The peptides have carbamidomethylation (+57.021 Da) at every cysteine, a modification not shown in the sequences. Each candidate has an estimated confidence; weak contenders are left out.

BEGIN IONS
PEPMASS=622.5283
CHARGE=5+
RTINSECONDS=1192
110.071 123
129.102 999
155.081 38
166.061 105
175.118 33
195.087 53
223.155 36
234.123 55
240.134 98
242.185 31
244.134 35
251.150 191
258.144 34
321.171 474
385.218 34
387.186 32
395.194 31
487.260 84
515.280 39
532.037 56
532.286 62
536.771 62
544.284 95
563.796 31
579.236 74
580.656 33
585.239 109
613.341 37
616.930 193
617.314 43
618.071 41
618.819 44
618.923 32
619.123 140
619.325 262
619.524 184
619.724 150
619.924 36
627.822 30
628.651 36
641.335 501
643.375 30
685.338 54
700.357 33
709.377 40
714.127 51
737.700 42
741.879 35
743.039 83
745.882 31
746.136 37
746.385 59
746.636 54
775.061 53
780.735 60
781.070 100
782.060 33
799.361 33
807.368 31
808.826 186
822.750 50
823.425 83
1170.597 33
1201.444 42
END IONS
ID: KEEKKPEDIKKEEKDQDELKPGPTNR, probability 99%
Modified residues: none
Calculated mass: 3107.6099 Da
Mass error: -1.5 ppm
Explained intensity: 50%
What each peak is:
ion	m/z
y6	641.335
y6++	321.171
precursor-NH3^5 isotope	619.325
precursor-NH3^5 2nd isotope	619.524
precursor-NH3^5 3rd isotope	619.724
precursor-NH3^5	619.123
b19+++ isotope	781.070
b2-H2O	240.134
y5	544.284
y4	487.260
b20+++	823.425
b18+++	743.039
b19+++	780.735
y12++	685.338
y21+++	822.750
y11-H2O++	618.819
b4	515.280
internal PG	155.081
b10++	613.341
y16+++	628.651
y4++	244.134
y7++	385.218
b2	258.144
y1	175.118
b14+++	580.656
b19++	1170.597
b3	387.186
precursor-H2O^5	618.923
internal IK	242.185
y10++	563.796
b5	643.375
y11++	627.822

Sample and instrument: Organism: Homo sapiens. Recorded for this sample: method: strong cation exchange fractionation; extract: strong cation exchange peptide fraction; fraction: SCX fraction X. Digestion of the proteins employed trypsin. These are HCD spectra.